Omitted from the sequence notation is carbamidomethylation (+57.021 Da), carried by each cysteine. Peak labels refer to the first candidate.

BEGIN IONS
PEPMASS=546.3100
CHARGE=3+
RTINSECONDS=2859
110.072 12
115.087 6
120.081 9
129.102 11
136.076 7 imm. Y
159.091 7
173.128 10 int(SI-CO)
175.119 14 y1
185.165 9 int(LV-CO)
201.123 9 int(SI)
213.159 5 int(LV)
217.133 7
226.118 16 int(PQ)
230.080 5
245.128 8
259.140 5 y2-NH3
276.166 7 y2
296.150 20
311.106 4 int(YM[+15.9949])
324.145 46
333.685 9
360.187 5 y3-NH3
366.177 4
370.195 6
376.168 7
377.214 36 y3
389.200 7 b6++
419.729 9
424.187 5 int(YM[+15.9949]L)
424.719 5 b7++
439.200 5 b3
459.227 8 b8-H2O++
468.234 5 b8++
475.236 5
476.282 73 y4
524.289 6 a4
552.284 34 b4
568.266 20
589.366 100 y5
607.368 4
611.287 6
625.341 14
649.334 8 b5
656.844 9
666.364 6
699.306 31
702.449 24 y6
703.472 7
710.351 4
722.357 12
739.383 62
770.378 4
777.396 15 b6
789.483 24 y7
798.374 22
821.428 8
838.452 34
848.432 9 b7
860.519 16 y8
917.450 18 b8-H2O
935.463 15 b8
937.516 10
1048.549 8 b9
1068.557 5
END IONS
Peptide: KYM[+15.9949]LPQASILVTTR
Chance of being right: 99%
Alternative assignments: none found
Calculated monoisotopic mass: 1635.9018 Da
Mass error: +3.9 ppm
Taxon: Homo sapiens
Measured neutral mass: 1635.908 Da
Stretches of unproven order: K1-M3

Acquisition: Sample source (organism): Homo sapiens. The peptides result from digestion with trypsin. Frag. method: HCD.